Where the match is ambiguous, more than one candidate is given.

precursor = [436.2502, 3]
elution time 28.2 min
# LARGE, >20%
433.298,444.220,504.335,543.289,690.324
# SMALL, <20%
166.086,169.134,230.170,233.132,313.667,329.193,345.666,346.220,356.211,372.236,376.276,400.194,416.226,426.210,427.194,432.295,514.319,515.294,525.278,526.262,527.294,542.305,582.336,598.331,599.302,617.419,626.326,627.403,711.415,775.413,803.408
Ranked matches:
- RATDVM[Oxidation]IAGK[TMT6plex], probability 99%
Elemental formula: C52[13C]4H100N15[15N]O17S; Calculated monoisotopic mass: 1305.7278 Da; Matched intensity: 88%; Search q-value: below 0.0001; Residues whose order the peaks leave open: R1-T3
Fragment ions: {"230.170": "tag ion", "329.193": "b3+", "345.666": "b6++", "376.276": "y1+", "416.226": "a4+", "426.210": "b4-H2O+", "427.194": "b4-NH3+", "433.298": "y2+", "444.220": "b4+", "504.335": "y3+", "515.294": "a5+", "525.278": "b5-H2O+", "526.262": "b5-NH3+", "543.289": "b5+", "617.419": "y4+", "626.326": "b6-CH4SO+", "690.324": "b6+", "775.413": "a7+", "803.408": "b7+"}

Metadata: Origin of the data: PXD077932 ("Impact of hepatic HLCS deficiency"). The sample derives from Mus musculus. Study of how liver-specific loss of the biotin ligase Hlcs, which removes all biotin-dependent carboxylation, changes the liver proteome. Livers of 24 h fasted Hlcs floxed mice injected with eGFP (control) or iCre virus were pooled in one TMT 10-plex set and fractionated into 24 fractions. Digestion enzyme: trypsin. These are HCD spectra acquired on Orbitrap Fusion Lumos.